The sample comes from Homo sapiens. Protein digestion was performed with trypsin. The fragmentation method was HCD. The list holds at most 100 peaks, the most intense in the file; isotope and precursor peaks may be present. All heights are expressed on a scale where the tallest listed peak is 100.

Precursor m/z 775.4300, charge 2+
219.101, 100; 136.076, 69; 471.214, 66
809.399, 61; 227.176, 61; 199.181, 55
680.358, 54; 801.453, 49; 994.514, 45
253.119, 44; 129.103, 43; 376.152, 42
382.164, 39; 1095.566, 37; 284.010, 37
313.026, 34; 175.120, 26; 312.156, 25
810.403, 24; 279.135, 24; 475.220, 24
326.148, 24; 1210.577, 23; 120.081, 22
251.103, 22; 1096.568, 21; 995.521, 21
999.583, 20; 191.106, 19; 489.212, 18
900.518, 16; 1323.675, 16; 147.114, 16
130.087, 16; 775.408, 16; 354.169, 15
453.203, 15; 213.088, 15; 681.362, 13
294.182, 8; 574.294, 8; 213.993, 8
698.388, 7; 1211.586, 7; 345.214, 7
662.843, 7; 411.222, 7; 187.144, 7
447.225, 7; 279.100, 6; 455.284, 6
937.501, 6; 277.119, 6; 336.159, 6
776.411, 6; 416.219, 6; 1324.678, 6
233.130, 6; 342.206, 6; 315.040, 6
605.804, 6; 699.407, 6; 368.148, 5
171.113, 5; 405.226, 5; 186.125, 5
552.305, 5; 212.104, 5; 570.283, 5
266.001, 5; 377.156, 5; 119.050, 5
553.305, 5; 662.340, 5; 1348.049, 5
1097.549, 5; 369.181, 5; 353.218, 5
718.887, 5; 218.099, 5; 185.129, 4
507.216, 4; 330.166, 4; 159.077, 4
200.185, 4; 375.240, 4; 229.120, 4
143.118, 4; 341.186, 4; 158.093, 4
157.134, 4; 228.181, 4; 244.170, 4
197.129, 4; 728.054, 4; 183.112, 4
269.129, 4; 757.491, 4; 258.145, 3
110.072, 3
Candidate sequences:
1. LLLDTGKEGAFMVR (99%)
Modified residues: none | Elemental formula: C69H116N18O20S | Calculated monoisotopic mass: 1548.8334 Da | Intensity explained: 37% | Cleavages seen: 11 of 13 | Protein match: Tyrosine-protein kinase ITK/TSK (ITK, Q08881) | Residues: 252-265 | Organism: Homo sapiens | Measured neutral mass: 1548.845 Da | Residues the ladder does not order: G9-A10, M12-V13
Assignments: 809.399 y7, 227.176 b2, 199.181 a2, 680.358 y6, 994.514 y9, 1095.566 y10, 175.120 y1, 312.156 int LDT-18, 810.403 y7 iso1, 1210.577 y11, 120.081 imm. F, 1096.568 y10 iso1, 995.521 y9 iso1, 1323.675 y12, 681.362 y6 iso1, 1211.586 y11 iso1, 662.843 y12^2 iso1, 455.284 b4, 937.501 y8, 416.219 int TGKE, 1324.678 y12 iso1, 342.206 int LLD, 605.804 y11^2, 405.226 y3, 552.305 y4, 662.340 y12^2, 718.887 y13^2, 330.166 int LDT, 200.185 a2 iso1, 158.093 y1-17, 228.181 b2 iso1